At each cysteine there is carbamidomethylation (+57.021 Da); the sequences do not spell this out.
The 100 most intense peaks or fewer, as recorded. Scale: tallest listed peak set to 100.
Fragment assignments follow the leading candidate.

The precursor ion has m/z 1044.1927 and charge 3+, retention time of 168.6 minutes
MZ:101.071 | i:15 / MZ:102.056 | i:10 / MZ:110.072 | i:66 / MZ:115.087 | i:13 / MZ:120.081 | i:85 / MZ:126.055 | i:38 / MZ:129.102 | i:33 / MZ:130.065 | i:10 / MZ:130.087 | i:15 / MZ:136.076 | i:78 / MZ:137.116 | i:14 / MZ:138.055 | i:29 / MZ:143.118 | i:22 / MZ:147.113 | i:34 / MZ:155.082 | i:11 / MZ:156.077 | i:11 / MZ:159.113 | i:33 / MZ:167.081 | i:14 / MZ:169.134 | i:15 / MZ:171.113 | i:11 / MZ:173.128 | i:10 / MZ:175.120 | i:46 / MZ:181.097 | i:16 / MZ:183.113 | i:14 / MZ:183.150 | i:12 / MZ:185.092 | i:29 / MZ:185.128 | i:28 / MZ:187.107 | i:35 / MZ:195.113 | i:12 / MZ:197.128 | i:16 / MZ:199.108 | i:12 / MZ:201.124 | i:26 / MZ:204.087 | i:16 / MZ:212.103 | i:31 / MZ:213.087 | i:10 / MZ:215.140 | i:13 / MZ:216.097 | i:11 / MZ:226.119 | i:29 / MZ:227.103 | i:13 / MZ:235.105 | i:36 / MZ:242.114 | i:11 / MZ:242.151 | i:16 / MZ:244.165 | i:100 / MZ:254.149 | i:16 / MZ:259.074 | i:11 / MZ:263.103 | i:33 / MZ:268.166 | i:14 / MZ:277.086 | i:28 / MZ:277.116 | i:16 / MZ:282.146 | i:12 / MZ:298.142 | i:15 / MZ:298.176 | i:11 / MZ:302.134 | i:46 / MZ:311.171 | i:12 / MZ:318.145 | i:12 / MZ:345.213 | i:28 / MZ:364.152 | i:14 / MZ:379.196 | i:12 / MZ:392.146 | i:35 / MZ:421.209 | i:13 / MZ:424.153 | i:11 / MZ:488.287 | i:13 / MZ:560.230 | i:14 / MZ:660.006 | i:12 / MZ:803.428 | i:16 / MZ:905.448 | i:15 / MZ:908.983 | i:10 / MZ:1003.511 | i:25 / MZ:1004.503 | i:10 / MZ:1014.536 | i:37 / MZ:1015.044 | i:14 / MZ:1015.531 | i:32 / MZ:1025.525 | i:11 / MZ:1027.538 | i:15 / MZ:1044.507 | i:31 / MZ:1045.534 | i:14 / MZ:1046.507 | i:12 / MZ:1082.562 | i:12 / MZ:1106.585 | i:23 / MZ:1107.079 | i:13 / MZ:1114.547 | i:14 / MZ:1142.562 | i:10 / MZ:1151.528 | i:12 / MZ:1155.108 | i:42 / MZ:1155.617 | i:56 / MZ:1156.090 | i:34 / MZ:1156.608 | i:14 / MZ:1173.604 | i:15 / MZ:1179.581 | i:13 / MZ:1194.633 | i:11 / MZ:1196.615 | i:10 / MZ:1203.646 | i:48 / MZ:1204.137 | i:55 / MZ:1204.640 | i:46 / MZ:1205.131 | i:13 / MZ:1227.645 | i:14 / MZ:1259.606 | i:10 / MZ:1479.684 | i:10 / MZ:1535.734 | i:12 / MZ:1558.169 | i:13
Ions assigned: 147.113: y1 | 244.165: y2 | 345.213: y3 | 1027.538: y11 | 1227.645: y13 | 1014.536: y20++ | 1106.585: y22++ | 1155.108: y23++ | 1203.646: y24++ | 187.107: b2 | 302.134: b3 | 129.102: y1-H2O | 130.087: y1-NH3 | 908.983: y18-NH3++ | 1194.633: y24-H2O++ | 560.230: b5-H2O | 159.113: a2 | 216.097: int. GAS | 226.119: int. GPA | 242.114: int. SGP | 282.146: int. PPS | 298.142: int. PAE | 379.196: int. PPPS | 392.146: int. DFE | 424.153: int. FEM(ox) | 102.056: imm(E) | 110.072: imm(H) | 120.081: imm(F) | 1015.044: y20++ iso1 | 1107.079: y22++ iso1 | 1155.617: y23++ iso1 | 1204.137: y24++ iso1 | 1204.640: y24++ iso2 | 1205.131: y24++ iso3
Hits:
1) SVDFEM(ox)PPPSPPLNLHELSGPAEGASLTPK, probability 0.90
Theoretical neutral mass: 3129.5329 Da; Precursor mass error: +7.5 ppm; Source protein: SRC kinase signaling inhibitor 1 (SRCIN1, Q9C0H9); Measured neutral mass: 3129.556 Da; Order not shown by the fragments: S1-V2, F4-M6, P9-S10, P11-E17, L18-S19, G20-L27

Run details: Source species: Homo sapiens. The sample: material: breast tumour tissue (FFPE) spiked with super-SILAC mix. Digestion was done with trypsin. Fragmentation type: HCD.